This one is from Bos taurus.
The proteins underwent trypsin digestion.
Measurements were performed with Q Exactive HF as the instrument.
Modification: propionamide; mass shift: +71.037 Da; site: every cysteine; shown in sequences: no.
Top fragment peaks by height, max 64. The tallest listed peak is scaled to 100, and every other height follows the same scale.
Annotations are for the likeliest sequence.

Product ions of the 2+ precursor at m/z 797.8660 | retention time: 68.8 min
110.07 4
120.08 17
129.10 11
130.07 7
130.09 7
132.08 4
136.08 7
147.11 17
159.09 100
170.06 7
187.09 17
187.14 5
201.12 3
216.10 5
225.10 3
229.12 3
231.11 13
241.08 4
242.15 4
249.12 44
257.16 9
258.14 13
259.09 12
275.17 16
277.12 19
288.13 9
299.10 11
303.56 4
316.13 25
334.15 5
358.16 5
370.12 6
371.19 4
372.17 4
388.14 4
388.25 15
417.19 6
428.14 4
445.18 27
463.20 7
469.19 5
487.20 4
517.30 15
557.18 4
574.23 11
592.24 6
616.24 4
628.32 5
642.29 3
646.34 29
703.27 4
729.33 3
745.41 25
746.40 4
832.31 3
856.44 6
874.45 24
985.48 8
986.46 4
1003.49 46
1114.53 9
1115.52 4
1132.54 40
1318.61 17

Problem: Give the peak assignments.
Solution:
y1: 147.11
y2: 275.17
y3: 388.25
y4: 517.30
y5: 646.34
y6: 745.41
y7: 874.45
y8: 1003.49
y9: 1132.54
y10: 1318.61
b2: 277.12
b3: 463.20
b4: 592.24
y1-18: 129.10
y1-17: 130.09
y2-18: 257.16
y2-17: 258.14
y5-18: 628.32
y7-18: 856.44
y8-18: 985.48
y8-17: 986.46
y9-18: 1114.53
y9-17: 1115.52
b4-18: 574.23
b5-18: 703.27
b6-18: 832.31
a2: 249.12
int(EV-28): 201.12
int(EV): 229.12
int(EE-18): 241.08
int(IQ): 242.15
int(EE): 259.09
int(WE-28): 288.13
int(WE): 316.13
int(FW): 334.15
int(EEV): 358.16
int(EEE-18): 370.12
int(EIQ): 371.19
int(EEE): 388.14
int(EEEV): 487.20
imm F: 120.08
imm W: 159.09

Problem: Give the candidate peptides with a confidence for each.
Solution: EFWEEEVEEIQK (prob. 0.99)

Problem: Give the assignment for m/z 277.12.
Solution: m/z 277.12 is labelled b2, which refers to the first 2 residues (EF), charge 1+.